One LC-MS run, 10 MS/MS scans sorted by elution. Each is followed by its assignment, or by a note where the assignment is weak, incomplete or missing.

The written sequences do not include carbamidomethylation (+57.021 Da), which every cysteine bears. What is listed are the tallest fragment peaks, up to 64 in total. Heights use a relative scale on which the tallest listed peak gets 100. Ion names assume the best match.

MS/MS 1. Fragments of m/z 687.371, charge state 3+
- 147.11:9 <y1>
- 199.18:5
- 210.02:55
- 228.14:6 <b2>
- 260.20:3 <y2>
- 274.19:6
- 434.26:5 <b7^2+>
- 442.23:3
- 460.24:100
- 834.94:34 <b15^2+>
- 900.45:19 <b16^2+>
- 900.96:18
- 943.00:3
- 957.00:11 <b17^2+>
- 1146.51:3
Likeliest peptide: NLVIRRDEAVTGQSEMLK picked at isotope +1
Reliability: 90%

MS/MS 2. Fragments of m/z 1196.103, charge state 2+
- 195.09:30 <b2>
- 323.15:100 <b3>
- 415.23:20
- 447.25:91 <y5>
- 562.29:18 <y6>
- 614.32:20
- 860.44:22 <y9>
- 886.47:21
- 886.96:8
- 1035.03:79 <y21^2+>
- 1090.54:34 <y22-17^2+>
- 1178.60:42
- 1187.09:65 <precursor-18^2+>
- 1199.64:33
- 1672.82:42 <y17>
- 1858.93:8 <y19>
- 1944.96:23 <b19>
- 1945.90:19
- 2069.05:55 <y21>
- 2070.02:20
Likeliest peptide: GHQPISVTHTATSVDQAVDGAATK
Reliability: 75%
Other contenders: GHQPISVTHTASSLDQAVDGAATK - 15%
The evidence is split between these peptides.

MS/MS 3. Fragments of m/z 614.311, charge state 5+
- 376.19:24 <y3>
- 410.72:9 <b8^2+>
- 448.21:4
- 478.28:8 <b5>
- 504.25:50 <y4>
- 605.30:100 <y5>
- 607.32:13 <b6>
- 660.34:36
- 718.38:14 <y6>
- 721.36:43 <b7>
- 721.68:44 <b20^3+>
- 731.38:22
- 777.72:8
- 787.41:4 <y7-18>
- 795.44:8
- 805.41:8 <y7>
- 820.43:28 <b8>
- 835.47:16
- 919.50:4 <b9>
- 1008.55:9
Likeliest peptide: HGAVLENVVLDANKHADYTDVSLTQNSR picked at isotope +1
Reliability: 65%
Other contenders: HGAVLENVVINDAKHADYTDVSLTQNSR picked at isotope +1 - 25%
The evidence is split between these peptides.

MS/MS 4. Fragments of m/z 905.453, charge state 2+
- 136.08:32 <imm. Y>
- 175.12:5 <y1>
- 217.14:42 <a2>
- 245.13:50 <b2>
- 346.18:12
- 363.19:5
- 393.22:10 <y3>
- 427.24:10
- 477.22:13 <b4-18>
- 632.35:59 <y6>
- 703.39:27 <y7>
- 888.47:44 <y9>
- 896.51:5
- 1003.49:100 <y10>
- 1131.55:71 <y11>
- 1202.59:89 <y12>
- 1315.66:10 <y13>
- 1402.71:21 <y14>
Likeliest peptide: MLYSLAQN(deam)GQAPAAFAR
Reliability: 99%

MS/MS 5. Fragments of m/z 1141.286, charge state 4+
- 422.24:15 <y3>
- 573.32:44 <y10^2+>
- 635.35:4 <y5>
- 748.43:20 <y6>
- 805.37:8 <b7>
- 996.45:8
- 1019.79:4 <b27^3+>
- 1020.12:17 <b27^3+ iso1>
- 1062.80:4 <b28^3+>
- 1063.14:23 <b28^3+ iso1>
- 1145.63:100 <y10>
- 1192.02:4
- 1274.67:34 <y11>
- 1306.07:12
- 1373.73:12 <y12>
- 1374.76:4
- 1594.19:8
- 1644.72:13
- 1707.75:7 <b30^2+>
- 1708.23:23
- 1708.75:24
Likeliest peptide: YNLEAVDPHGQPFNPEHHQAMAMQENAEVEPNSVLNVFQK picked at isotope +3
Reliability: 40%
Other contenders: YNLEVVDPHGEPFNPEHHQAMAMQESAEVEPNSVLNVFQK picked at isotope +1 - 5%
The evidence is split between these peptides.

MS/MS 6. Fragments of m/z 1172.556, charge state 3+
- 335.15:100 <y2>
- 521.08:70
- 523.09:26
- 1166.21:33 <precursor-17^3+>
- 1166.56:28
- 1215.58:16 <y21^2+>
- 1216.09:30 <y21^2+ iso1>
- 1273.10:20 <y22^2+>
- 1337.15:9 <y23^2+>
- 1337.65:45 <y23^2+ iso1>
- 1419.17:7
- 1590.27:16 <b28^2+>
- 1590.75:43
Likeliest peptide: AQEFTTYKDGQSAMMIHVLQGERELISDCR picked at isotope +2
Reliability: 55%

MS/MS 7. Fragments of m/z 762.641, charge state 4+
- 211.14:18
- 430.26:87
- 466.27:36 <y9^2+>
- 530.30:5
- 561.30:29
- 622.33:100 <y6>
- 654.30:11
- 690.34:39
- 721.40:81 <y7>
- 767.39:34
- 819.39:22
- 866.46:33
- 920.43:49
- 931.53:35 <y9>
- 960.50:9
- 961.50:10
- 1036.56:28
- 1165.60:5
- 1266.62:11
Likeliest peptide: GGDLSEASFWTGLRPATPDGTPIVGATAFR
Reliability: 30%
Other contenders: GGDLSQASFWTGLRPATPDGTPIVGATAFR picked at isotope +1 - 25%
The evidence is split between these peptides.

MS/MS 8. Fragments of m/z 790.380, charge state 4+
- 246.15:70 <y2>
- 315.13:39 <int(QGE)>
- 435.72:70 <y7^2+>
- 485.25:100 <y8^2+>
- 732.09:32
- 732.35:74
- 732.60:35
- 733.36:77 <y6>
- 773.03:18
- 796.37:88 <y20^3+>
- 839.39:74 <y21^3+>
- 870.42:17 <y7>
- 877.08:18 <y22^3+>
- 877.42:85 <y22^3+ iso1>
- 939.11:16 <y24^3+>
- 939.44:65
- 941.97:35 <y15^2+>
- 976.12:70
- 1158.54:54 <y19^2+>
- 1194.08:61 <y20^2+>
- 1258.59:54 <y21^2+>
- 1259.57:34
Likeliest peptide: TIQGEIEAGNFDWRVDLEDVHMNIEAR picked at isotope +1
Reliability: 80%
Other contenders: TIQGEIEGGQFDWRVDLEDVHMNIEAR picked at isotope +1 - 5%
The evidence is split between these peptides.

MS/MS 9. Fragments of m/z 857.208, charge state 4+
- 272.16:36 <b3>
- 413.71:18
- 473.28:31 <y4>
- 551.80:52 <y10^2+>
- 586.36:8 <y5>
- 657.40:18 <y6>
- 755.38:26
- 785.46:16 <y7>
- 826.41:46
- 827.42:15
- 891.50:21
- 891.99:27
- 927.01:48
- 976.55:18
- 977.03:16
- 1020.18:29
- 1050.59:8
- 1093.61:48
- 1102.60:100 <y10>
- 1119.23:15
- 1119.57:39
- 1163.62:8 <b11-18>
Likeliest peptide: SLAPELLTEINLGGTAIGTGINADPGYQALAVQR picked at isotope +2
Reliability: 50%
Other contenders: SLAPELLTEINLGGTAIGTGIN(deam)ADPGYQALAVQR picked at isotope +1 - 5%
A deamidated peptide is hard to tell from a heavier isotope of the unmodified one.

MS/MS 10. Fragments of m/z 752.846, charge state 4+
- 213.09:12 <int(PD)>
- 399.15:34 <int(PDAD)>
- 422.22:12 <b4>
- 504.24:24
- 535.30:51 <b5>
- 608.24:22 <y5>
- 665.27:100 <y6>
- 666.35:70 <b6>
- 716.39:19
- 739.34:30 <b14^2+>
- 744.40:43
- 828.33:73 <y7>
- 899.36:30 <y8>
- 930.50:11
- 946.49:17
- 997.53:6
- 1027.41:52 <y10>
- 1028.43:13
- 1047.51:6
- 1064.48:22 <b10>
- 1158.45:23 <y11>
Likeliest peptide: NHAVLMPDADLDNAVSALMGAAYGSCGER picked at isotope +3
Reliability: 90%

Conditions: In terms of species, the sample is from Pseudomonas putida KT2440. Sample details: strain: PaW85 (KT2440 isogenic); material: whole cells; genotype: truA deletion; medium: M9 glucose + casamino acids; time: mid-log phase. Protease: trypsin. Spectrometer: LTQ Orbitrap XL.